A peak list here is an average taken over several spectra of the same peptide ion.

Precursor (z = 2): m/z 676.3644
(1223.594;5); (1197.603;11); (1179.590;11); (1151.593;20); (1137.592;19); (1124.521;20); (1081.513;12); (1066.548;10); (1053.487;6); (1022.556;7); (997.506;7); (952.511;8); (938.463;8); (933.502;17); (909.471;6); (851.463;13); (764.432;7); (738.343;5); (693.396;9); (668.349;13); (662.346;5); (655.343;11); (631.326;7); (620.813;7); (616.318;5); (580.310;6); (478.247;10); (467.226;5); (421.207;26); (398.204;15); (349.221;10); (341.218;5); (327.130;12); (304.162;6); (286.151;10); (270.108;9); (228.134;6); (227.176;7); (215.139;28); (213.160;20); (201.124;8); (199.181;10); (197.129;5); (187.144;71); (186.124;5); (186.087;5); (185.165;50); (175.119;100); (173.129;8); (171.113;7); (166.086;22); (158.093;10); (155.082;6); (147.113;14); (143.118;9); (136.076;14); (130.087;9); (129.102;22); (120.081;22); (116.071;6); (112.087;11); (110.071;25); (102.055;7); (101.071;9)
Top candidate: TLANTSALLYER
Estimated probability: 0.99
Runners-up: n/a
Molecular formula: C59H98N16O20 | Intensity explained: 39% | Organism: Escherichia coli
Fragment assignments: 175.12: y1 | 304.16: y2 | 467.23: y3 | 580.31: y4 | 693.40: y5 | 764.43: y6 | 851.46: y7 | 952.51: y8 | 1066.55: y9 | 1137.59: y10 | 215.14: b2 | 158.09: y1-NH3 | 286.15: y2-H2O | 197.13: b2-H2O | 187.14: a2 | 102.06: imm. E | 112.09: imm. R-NH3 | 136.08: imm. Y

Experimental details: Species sampled: Escherichia coli. Note that fragmentation was by HCD.